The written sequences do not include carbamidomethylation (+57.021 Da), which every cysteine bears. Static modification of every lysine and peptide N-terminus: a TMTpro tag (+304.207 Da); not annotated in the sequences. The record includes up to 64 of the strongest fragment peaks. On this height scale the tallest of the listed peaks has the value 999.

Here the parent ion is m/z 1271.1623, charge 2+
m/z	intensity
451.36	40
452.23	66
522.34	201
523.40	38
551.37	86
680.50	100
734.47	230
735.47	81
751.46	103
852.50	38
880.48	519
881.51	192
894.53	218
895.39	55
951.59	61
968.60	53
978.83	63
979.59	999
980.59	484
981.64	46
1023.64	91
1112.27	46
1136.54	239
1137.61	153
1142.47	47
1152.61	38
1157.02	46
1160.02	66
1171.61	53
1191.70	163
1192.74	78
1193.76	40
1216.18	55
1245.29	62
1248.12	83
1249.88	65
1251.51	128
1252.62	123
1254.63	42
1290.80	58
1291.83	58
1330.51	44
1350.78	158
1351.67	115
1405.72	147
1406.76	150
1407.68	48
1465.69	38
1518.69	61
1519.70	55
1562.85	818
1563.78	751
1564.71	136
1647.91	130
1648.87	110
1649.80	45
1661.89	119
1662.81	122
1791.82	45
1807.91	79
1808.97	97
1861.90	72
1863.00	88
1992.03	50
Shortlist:
- FVEAEVPDVDLECPDAK: almost certain
Modified residues: only the fixed ones; Precursor error: +5.3 ppm; Share of listed intensity explained: 86%; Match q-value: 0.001; Protein match: Neuroblast differentiation-associated protein AHNAK (AHNAK, Q09666); Organism: Homo sapiens; Precursor neutral mass: 2540.310 Da; Termini: one end was not made by the enzyme; Residues the ladder does not order: P14-D15
Ion assignments:
451.36	40	y1
452.23	66	b1
522.34	201	y2
523.40	38	unassigned
551.37	86	b2
680.50	100	b3
734.47	230	y4
735.47	81	y4 13C
751.46	103	b4
852.50	38	a5
880.48	519	b5
881.51	192	b5 13C
894.53	218	y5
895.39	55	y5 13C
951.59	61	a6
968.60	53	unassigned
978.83	63	unassigned
979.59	999	b6
980.59	484	b6 13C
981.64	46	unassigned
1023.64	91	y6
1112.27	46	unassigned
1136.54	239	y7
1137.61	153	y7 13C
1142.47	47	unassigned
1152.61	38	unassigned
1157.02	46	unassigned
1160.02	66	unassigned
1171.61	53	unassigned
1191.70	163	b8
1192.74	78	b8 13C
1193.76	40	unassigned
1216.18	55	unassigned
1245.29	62	unassigned
1248.12	83	unassigned
1249.88	65	unassigned
1251.51	128	y8
1252.62	123	y8 13C
1254.63	42	unassigned
1290.80	58	b9
1291.83	58	b9 13C
1330.51	44	unassigned
1350.78	158	y9
1351.67	115	y9 13C
1405.72	147	b10
1406.76	150	b10 13C
1407.68	48	unassigned
1465.69	38	y10
1518.69	61	unassigned
1519.70	55	unassigned
1562.85	818	y11
1563.78	751	y11 13C
1564.71	136	unassigned
1647.91	130	b12
1648.87	110	b12 13C
1649.80	45	unassigned
1661.89	119	y12
1662.81	122	y12 13C
1791.82	45	unassigned
1807.91	79	b13
1808.97	97	b13 13C
1861.90	72	y14
1863.00	88	y14 13C
1992.03	50	a15

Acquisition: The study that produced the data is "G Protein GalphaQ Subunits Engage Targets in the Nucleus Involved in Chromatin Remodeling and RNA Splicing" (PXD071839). Sample origin: Homo sapiens. Experimental condition: strain: HEK293A; material: cells; extract: streptavidin pulldown of biotinylated proteins; multiplexed conditions: Galphaq(Q209L)-TurboID, Galphaq(wild type)-TurboID, TurboID-CaaX control. Peptides were generated by digestion with trypsin. Mass spectrometer: Orbitrap Fusion. Fragmentation method: CID. Expect fragment mass errors of up to 0.5 m/z.